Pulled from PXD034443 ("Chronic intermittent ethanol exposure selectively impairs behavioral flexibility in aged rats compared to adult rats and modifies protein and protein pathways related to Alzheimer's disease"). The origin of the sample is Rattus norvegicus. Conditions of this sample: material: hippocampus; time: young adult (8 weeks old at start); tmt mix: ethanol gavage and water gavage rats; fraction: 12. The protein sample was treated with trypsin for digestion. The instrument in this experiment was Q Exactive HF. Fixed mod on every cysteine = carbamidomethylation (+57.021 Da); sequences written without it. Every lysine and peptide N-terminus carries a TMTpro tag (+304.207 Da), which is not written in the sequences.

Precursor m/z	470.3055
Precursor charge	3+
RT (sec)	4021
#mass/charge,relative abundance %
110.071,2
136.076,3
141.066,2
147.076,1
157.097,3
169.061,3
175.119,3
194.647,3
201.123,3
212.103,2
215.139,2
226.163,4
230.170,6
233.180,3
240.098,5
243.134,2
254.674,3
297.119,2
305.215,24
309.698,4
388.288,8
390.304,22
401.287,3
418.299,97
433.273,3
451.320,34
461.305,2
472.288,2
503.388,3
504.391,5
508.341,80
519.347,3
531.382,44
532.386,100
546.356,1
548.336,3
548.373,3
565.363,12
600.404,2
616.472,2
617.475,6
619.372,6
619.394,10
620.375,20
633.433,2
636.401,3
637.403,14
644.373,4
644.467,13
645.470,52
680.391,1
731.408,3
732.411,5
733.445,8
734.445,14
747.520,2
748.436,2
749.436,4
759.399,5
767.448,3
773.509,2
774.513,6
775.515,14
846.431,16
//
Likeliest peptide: LLEIQGK
Assignment confidence: 0.80
Peaks accounted for:
mz,ion
215.139,LE-CO internal
226.163,y1++
243.134,LE internal
254.674,y2++
305.215,tag ion
390.304,a1
418.299,b1
451.320,y1
503.388,a2
508.341,y2
531.382,b2
619.372,y3-NH3
636.401,y3
773.509,b4